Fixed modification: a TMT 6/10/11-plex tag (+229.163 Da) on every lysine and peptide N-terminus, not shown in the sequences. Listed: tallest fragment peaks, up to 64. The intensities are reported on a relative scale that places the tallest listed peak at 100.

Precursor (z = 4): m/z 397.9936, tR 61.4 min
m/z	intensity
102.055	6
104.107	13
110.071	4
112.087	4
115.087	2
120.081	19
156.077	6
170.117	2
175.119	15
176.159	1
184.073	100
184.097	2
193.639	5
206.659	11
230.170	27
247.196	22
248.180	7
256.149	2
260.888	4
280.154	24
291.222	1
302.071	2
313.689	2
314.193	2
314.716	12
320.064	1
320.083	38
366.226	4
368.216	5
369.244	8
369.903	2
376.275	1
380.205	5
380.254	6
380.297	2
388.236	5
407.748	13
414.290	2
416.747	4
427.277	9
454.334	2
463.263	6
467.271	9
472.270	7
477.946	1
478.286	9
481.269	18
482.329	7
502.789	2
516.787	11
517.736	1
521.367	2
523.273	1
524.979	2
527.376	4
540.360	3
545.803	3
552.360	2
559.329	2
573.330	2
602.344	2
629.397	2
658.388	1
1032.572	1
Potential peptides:
1. RIFQ(deam)GEALLRR | high
PTMs: deamidation on Q4
Elemental formula: C68[13C]4H122N21[15N]O18
Calculated monoisotopic mass: 1587.9412 Da
Error: +2.6 ppm
Share of listed intensity explained: 36%
Cleavages seen: 9 of 10
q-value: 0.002
Taxon: Plasmodium falciparum
Measured neutral mass: 1587.945 Da
Order not shown by the fragments: L9-R10
Assignments:
102.055	6	immonium E
104.107	13	none
110.071	4	none
112.087	4	immonium R-NH3
115.087	2	none
120.081	19	immonium F
156.077	6	none
170.117	2	none
175.119	15	y1
176.159	1	none
184.073	100	none
184.097	2	none
193.639	5	b1++
206.659	11	none
230.170	27	cleaved tag
247.196	22	none
248.180	7	none
256.149	2	none
260.888	4	none
280.154	24	none
291.222	1	none
302.071	2	none
313.689	2	none
314.193	2	y2-NH3
314.716	12	y5++
320.064	1	none
320.083	38	none
366.226	4	none
368.216	5	none
369.244	8	none
369.903	2	none
376.275	1	none
380.205	5	none
380.254	6	none
380.297	2	none
388.236	5	b4++
407.748	13	y7++
414.290	2	none
416.747	4	b5++
427.277	9	y3-NH3
454.334	2	none
463.263	6	y8-H2O++
467.271	9	none
472.270	7	y8++
477.946	1	none
478.286	9	none
481.269	18	b6++
482.329	7	b2-NH3
502.789	2	none
516.787	11	b7++
517.736	1	none
521.367	2	none
523.273	1	none
524.979	2	none
527.376	4	none
540.360	3	y4-NH3
545.803	3	y9++
552.360	2	none
559.329	2	none
573.330	2	b8++
602.344	2	y10++
629.397	2	b3-NH3
658.388	1	none
1032.572	1	b7

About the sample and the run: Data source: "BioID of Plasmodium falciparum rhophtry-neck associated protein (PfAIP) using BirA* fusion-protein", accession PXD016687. Source species: Plasmodium falciparum. The study characterises the rhoptry protein ARO and its interacting protein AIP in Plasmodium falciparum and their role in red blood cell invasion. Proximity biotinylation (DiQ-BioID) was used: parasites expressing PfAIP-2xFKBP-GFP and a mCherry-FRB-BirA* ligase were split into rapalog-treated and untreated cultures, biotinylated proteins were enriched and compared by TMT labelling. Sample conditions: material: schizont-infected erythrocytes; genotype: PfAIP-2xFKBP-GFP with mCherry-FRB-BirA* ligase; extract: streptavidin enrichment of biotinylated proteins; method: TMT labelling, nanoLC-MS/MS Q Exactive Plus, positive DDA; mixed samples: rapalog-treated and untreated. Digestion was done with trypsin.